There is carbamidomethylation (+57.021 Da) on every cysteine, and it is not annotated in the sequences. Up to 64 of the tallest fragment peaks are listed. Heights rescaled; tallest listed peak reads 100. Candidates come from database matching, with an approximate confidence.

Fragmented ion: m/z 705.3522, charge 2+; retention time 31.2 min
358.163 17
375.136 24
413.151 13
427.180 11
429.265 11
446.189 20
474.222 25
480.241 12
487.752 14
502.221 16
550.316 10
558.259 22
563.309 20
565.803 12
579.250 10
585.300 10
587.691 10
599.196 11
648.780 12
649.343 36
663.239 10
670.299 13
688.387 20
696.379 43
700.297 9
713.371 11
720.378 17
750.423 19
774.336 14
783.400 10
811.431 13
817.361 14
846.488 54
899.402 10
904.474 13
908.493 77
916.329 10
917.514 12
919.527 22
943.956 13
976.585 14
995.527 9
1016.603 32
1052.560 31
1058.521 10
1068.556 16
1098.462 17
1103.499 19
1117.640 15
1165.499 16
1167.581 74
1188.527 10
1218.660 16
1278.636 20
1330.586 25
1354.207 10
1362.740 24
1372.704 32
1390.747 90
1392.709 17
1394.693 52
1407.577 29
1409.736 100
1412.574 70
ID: IEDGSPIAFGFEK [very high, 99%]
Calculated monoisotopic mass: 1408.6874 Da; Matched intensity: 19%; Bonds covered: 7 of 12; Precursor neutral mass: 1408.690 Da; Order not shown by the fragments: I1-E2, I7-A8, G10-K13
Ion assignments: 480.241 y(4), 811.431 y(7), 908.493 y(8), 995.527 y(9), 1052.560 y(10), 1167.581 y(11), 358.163 b(3), 502.221 b(5), 783.400 b(8), 474.222 a(5)

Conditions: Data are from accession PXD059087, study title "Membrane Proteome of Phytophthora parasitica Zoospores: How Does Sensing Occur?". The sample originates from Phytophthora nicotianae. Conditions of this sample: material: zoospore flagella membrane fraction; time: zoospore stage; medium: V8 liquid medium, then 2% water agar for 7 days, zoospores released in water; extract: membrane-enriched (Mem-PER), SDS-PAGE gel band in-gel tryptic digest. For digestion, trypsin was used. Acquisition was done on timsTOF Pro.